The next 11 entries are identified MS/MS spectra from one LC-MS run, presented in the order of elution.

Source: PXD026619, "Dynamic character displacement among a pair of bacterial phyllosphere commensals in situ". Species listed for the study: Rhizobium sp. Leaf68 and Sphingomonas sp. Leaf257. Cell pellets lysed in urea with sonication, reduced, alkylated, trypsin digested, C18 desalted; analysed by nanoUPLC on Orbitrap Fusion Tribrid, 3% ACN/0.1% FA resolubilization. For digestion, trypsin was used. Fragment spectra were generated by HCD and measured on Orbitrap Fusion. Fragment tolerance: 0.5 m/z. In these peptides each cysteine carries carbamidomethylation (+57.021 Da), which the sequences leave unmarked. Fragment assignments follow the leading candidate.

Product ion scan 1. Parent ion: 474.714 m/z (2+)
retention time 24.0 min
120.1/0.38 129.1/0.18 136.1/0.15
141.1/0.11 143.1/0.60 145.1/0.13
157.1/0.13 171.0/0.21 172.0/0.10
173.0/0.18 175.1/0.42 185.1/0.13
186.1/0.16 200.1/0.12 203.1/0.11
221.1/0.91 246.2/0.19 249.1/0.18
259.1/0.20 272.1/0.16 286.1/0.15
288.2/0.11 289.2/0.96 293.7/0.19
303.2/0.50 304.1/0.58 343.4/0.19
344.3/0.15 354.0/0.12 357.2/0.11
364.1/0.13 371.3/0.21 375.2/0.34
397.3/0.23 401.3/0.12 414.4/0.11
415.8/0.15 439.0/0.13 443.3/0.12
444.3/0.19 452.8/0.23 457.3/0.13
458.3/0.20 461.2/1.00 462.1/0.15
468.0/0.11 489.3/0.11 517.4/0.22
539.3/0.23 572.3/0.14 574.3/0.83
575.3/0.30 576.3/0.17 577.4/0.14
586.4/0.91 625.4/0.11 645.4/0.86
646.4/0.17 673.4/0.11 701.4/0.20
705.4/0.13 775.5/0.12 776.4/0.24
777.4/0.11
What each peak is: 145.1 a2, 157.1 y1-H2O, 173.0 b2, 175.1 y1, 272.1 y2-NH3, 286.1 b3-H2O, 289.2 y2, 304.1 b3, 357.2 b4-H2O, 375.2 b4, 461.2 y4, 462.1 y4+i, 574.3 y5, 575.3 y5+i, 645.4 y6, 646.4 y6+i, 776.4 y7, 777.4 y7+i
Call: DGMAIGDNR
Chance of being right: 95%
Lower-ranked matches: none found
Cleavages seen: 6 of 8; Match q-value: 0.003

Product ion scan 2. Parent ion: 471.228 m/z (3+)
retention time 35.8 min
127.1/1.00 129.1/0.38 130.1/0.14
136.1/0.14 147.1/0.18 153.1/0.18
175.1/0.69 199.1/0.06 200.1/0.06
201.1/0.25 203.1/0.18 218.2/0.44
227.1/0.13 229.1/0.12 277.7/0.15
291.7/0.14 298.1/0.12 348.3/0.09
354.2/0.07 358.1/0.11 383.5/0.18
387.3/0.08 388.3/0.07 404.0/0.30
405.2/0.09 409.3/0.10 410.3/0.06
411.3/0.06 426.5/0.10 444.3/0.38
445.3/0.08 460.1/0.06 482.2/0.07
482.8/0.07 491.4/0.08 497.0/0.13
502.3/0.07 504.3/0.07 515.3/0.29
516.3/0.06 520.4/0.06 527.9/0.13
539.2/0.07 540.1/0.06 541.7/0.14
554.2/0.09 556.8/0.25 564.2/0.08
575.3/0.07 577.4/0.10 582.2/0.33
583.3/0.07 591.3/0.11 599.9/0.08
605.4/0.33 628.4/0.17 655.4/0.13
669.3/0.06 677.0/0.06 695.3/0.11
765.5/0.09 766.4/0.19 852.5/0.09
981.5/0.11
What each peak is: 129.1 y1-H2O, 147.1 y1, 175.1 a2, 200.1 y2-H2O, 201.1 y2-NH3, 203.1 b2, 218.2 y2, 383.5 y7^2, 404.0 y11^3, 444.3 y4, 445.3 y4+i, 491.4 y9^2, 515.3 y5, 516.3 y5+i, 556.8 y10^2, 605.4 y11^2, 628.4 y6, 765.5 y7, 852.5 y8, 981.5 y9
Call: AMPMESHIAPEAK
Chance of being right: 99%
Lower-ranked matches: none found
Cleavages seen: 10 of 12; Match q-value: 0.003

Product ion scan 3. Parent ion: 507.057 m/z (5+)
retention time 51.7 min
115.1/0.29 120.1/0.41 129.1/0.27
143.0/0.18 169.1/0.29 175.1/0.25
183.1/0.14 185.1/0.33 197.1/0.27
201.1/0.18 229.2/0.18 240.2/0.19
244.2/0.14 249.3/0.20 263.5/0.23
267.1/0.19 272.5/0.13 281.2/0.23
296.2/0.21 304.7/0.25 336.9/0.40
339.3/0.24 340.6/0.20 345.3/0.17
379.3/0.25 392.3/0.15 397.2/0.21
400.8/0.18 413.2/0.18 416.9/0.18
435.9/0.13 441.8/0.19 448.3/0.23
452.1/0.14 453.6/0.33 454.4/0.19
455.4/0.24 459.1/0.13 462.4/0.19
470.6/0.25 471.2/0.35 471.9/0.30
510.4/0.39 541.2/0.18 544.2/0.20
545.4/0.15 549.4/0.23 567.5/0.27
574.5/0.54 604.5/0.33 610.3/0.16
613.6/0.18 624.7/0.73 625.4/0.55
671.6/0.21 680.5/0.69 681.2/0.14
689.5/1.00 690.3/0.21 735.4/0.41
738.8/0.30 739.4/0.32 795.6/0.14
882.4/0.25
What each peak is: 115.1 a2, 120.1 imm F, 143.0 b2, 175.1 y1, 240.2 b3, 339.3 b4, 413.2 y3, 510.4 y8^2, 541.2 y4, 574.5 y10^2, 624.7 y11^2, 689.5 y12^2, 735.4 y6, 738.8 y13^2, 795.6 y14^2, 882.4 y7
Call: AAPVVTM[Oxidation]QQLVETGAHFGHQTHR
Chance of being right: 99%
Lower-ranked matches: none found
Cleavages seen: 14 of 22; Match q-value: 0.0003

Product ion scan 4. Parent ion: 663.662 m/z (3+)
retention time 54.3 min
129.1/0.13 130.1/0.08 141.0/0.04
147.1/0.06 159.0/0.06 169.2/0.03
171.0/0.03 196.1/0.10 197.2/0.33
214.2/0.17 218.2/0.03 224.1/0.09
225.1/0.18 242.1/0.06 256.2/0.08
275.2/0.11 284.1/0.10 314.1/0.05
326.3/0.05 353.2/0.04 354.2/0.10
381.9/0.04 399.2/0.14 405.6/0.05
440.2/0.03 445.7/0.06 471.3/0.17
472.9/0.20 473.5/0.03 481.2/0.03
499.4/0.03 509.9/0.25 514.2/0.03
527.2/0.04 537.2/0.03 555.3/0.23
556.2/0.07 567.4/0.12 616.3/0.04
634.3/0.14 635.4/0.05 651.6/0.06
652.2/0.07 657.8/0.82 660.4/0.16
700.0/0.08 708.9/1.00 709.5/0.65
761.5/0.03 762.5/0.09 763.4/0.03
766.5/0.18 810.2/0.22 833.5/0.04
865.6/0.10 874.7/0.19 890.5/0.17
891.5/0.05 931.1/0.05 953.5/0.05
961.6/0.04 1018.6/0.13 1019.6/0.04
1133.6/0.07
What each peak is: 129.1 y1-H2O, 147.1 y1, 159.0 imm W, 214.2 a2, 218.2 y2, 224.1 b2-H2O, 225.1 b2-NH3, 242.1 b2, 275.2 y3, 353.2 b3-H2O, 354.2 b3-NH3, 381.9 y7^2, 440.2 b4-H2O, 445.7 y9^2, 471.3 y5, 472.9 y14^3 or y10-NH3^2, 481.2 y10^2, 509.9 y11^2, 555.3 b5-H2O, 567.4 y12^2, 616.3 y6-H2O, 634.3 y6, 635.4 y6+i, 657.8 precursor-H2O^3, 660.4 y13^2, 700.0 y14-H2O^2, 708.9 y14^2, 762.5 y7, 763.4 y7+i, 766.5 y15^2, 810.2 y16^2, 833.5 y8, 865.6 y17-H2O^2, 874.7 y17^2, 890.5 y9, 891.5 y9+i, 931.1 y18^2, 953.5 b8-H2O, 961.6 y10, 1018.6 y11, 1019.6 y11+i, 1133.6 y12
Call: QLESDPWDGAGAKYPVGAK
Chance of being right: 99%
Lower-ranked matches: none found
Cleavages seen: 17 of 18; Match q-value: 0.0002

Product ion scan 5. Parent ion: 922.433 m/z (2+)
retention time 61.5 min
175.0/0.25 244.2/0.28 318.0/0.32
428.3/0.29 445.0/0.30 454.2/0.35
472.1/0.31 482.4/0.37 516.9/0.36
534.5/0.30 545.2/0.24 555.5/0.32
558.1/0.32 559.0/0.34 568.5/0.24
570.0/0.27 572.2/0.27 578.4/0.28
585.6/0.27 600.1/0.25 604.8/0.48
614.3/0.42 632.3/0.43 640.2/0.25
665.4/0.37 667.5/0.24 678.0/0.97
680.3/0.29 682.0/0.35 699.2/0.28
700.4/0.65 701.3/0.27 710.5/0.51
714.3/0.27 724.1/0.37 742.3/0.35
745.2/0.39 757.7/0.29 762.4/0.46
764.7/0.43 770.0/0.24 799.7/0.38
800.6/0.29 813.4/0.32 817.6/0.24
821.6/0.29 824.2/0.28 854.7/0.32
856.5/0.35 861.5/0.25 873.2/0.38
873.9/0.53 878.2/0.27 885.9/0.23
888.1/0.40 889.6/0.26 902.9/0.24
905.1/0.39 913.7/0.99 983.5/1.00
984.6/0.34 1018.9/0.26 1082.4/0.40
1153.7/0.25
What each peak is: 175.0 y1 or a2, 318.0 b3, 472.1 b5-H2O, 568.5 y10-H2O^2, 678.0 y12^2, 700.4 y5, 701.3 y5+i, 762.4 b8, 770.0 b15^2, 813.4 y6, 821.6 y15^2, 861.5 b9, 913.7 precursor-H2O^2, 983.5 y8, 984.6 y8+i, 1082.4 y9, 1153.7 y10
Call: SDDATSNAVGLLHQEMR
Chance of being right: 98%
Lower-ranked matches: none found
Cleavages seen: 9 of 16; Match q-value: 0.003

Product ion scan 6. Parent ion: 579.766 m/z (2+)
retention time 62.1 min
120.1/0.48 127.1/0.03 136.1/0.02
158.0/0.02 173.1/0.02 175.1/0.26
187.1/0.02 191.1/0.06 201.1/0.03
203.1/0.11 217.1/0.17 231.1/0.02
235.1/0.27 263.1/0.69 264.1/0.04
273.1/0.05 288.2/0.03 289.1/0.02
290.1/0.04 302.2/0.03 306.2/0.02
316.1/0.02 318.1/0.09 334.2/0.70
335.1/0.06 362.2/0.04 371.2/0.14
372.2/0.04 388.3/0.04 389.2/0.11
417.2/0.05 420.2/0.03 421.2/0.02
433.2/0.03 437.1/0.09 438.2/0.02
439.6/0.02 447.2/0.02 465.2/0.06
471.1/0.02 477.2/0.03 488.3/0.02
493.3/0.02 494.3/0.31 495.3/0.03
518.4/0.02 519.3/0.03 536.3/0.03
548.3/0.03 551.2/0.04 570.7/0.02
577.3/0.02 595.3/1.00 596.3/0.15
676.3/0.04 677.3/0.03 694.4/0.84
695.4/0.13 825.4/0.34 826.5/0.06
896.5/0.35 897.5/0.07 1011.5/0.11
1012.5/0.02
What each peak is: 158.0 y1-NH3, 175.1 y1, 235.1 a2, 263.1 b2, 273.1 y2-NH3, 290.1 y2, 306.2 a3, 316.1 b3-H2O, 334.2 b3, 420.2 y3-NH3, 437.1 y3 or a4, 447.2 b4-H2O, 465.2 b4, 477.2 y4-NH3, 494.3 y4, 495.3 y4+i, 536.3 a5, 577.3 y5-H2O, 595.3 y5, 596.3 y5+i, 676.3 y6-H2O, 694.4 y6, 695.4 y6+i, 825.4 y7, 826.5 y7+i, 896.5 y8, 897.5 y8+i, 1011.5 y9, 1012.5 y9+i
Call: FDAMVTGFDR
Chance of being right: 99%
Lower-ranked matches: none found
Cleavages seen: 8 of 9; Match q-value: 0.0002

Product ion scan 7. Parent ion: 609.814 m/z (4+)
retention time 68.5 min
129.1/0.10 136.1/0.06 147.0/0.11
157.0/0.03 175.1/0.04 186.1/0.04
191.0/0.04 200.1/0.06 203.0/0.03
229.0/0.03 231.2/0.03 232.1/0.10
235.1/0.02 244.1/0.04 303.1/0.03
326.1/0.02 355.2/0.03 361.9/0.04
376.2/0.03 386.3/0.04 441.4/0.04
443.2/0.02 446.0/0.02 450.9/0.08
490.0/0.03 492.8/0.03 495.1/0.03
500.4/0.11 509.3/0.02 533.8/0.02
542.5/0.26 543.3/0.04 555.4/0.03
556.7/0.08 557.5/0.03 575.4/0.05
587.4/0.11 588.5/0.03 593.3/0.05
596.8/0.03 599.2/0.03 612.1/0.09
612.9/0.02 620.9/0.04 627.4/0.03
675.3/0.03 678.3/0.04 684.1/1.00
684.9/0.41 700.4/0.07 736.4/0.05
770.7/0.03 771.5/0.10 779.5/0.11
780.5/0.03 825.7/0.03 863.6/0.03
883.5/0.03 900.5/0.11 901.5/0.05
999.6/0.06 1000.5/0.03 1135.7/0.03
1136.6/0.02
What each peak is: 136.1 imm Y, 175.1 y1, 200.1 b2, 376.2 b7^2, 386.3 y7^2, 450.9 y8^2, 500.4 y9^2, 556.7 y10^2 or y15-H2O^3, 587.4 y5, 588.5 y5+i, 593.3 b5, 612.1 y11-H2O^2, 620.9 y11^2, 678.3 y12^2, 700.4 y6, 771.5 y7, 779.5 y14^2, 883.5 y8-NH3, 900.5 y8, 901.5 y8+i, 999.6 y9, 1000.5 y9+i
Call: AKTEYTGQSDDQLVEALGNLKR
Chance of being right: 99%
Lower-ranked matches: none found
Cleavages seen: 12 of 21; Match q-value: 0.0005

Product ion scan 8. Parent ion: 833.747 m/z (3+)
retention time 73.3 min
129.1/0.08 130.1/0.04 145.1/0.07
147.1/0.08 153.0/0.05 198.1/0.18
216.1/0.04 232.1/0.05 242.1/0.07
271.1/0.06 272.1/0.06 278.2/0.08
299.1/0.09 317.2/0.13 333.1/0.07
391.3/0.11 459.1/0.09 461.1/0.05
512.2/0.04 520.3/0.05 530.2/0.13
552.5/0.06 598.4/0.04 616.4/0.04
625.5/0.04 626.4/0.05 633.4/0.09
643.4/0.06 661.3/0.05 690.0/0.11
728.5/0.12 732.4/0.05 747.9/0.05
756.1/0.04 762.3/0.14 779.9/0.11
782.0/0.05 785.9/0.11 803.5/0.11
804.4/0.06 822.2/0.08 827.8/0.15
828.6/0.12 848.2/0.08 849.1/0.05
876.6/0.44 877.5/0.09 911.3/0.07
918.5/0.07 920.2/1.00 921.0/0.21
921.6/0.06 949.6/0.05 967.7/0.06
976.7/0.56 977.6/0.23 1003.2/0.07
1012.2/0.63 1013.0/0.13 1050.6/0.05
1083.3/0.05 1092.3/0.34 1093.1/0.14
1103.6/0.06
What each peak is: 129.1 y1-H2O, 145.1 b2, 147.1 y1, 198.1 b3-H2O, 216.1 b3, 278.2 y2, 299.1 b4-H2O, 317.2 b4, 391.3 y3, 459.1 b5-H2O, 520.3 y4, 530.2 b6-H2O, 625.5 b13^2, 633.4 y5, 643.4 b7-H2O, 661.3 b7, 690.0 y12^2 or b14-H2O^2, 728.5 y20^3, 732.4 y6, 762.3 y21^3, 785.9 y22^3, 803.5 y7, 827.8 precursor-H2O^3, 848.2 y15^2, 876.6 y16^2, 918.5 y8, 920.2 y17^2, 976.7 y18^2, 1012.2 y19^2, 1092.3 y20^2, 1103.6 y10
Call: GSATCALSGSNDKFGKDAVLELMK
Chance of being right: 99%
Lower-ranked matches: none found
Cleavages seen: 18 of 23; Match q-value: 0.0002

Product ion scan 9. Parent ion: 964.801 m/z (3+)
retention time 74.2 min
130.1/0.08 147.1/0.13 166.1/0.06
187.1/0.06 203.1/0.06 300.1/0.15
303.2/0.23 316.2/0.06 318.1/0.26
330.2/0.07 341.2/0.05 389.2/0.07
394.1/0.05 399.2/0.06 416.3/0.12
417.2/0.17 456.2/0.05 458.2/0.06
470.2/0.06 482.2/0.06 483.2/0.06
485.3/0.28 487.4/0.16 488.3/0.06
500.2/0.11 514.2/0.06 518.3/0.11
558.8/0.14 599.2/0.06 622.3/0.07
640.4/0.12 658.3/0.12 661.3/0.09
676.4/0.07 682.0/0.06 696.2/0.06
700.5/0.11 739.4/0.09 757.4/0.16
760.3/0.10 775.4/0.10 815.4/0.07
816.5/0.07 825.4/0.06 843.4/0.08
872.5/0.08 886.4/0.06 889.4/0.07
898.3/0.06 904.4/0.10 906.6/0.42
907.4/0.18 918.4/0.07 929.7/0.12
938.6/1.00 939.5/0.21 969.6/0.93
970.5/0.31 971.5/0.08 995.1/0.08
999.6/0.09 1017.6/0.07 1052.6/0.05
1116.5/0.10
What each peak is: 130.1 y1-NH3, 147.1 y1, 203.1 b2, 300.1 b3-H2O, 303.2 y3, 318.1 b3, 389.2 a4, 399.2 b4-H2O, 416.3 y4, 417.2 b4, 470.2 y5-NH3, 485.3 y10^2, 487.4 y5, 488.3 y5+i, 500.2 b5-H2O, 518.3 b5, 558.8 y11^2, 658.3 b7-H2O, 676.4 b7, 682.0 y13^2, 700.5 y7, 775.4 b8, 815.4 y8, 825.4 y16^2, 872.5 y9, 886.4 b9-H2O, 904.4 b9, 929.7 y18-H2O^2, 938.6 y18^2, 969.6 y10, 970.5 y10+i, 995.1 y19^2, 999.6 b10-H2O, 1017.6 b10, 1116.5 y11
Call: TTDVTGTVELPEGTEM[Oxidation]VM[Oxidation]PGDNVALGVK
Chance of being right: 99%
Lower-ranked matches: none found
Cleavages seen: 19 of 27; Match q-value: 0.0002

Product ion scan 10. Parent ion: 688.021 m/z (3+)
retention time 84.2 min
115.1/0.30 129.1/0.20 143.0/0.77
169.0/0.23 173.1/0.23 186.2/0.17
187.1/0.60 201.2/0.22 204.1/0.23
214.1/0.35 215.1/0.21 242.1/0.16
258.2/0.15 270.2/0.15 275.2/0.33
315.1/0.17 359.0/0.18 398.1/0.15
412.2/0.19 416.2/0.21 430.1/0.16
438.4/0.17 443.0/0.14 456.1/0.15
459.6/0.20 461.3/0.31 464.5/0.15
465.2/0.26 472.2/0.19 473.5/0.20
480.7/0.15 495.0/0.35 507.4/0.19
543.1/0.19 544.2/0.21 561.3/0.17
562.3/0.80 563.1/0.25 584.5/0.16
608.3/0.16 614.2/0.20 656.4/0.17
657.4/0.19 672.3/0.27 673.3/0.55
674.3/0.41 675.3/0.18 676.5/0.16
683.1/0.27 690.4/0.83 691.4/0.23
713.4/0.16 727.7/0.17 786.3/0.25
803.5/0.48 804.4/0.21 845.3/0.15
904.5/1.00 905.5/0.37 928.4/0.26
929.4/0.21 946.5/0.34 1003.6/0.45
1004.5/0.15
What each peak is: 115.1 a2, 129.1 y1-H2O, 143.0 b2, 186.2 a3 or y2-H2O, 187.1 y2-NH3, 204.1 y2, 214.1 b3, 258.2 y3-NH3, 275.2 y3, 315.1 b4, 412.2 b5-H2O, 430.1 b5, 461.3 y5, 544.2 y6-H2O or b6-NH3, 561.3 b6, 562.3 y6, 563.1 y6+i, 672.3 y7-H2O, 673.3 y7-NH3, 690.4 y7, 691.4 y7+i, 713.4 b8-H2O, 803.5 y8, 804.4 y8+i, 845.3 b9, 904.5 y9, 905.5 y9+i, 928.4 b10-H2O, 946.5 b10, 1003.6 y10, 1004.5 y10+i
Call: AAATDMLGNTLVTIQTGEAGK
Chance of being right: 99%
Lower-ranked matches: none found
Cleavages seen: 15 of 20; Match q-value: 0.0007

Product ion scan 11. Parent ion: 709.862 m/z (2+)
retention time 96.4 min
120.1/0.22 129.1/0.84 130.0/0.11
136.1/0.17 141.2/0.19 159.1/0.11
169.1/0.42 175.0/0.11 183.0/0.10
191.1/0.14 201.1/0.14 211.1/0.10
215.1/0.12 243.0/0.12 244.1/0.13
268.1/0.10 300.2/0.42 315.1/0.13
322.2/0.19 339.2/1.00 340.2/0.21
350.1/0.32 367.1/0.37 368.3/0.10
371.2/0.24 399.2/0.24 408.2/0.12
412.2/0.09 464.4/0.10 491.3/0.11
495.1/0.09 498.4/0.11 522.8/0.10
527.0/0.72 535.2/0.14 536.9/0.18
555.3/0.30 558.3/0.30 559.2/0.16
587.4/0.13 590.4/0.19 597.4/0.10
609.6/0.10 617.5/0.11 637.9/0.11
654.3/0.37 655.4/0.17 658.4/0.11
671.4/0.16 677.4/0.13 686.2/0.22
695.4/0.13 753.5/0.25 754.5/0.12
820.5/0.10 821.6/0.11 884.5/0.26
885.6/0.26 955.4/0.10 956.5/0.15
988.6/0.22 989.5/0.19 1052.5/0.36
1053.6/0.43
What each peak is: 120.1 imm F, 129.1 y1-H2O, 183.0 a2, 211.1 b2, 244.1 y2-NH3, 268.1 b3, 339.2 a4, 350.1 b4-NH3, 367.1 b4, 368.3 b4+i, 408.2 y3, 527.0 y9^2, 535.2 b6, 555.3 y4, 654.3 y5, 655.4 y5+i, 753.5 y6, 754.5 y6+i, 884.5 y7, 955.4 y8, 1052.5 y9
Call: [Gln->pyro-Glu]-QVGVPAMVVFM[Oxidation]NK
Chance of being right: 99%
Lower-ranked matches: none found
Cleavages seen: 9 of 12; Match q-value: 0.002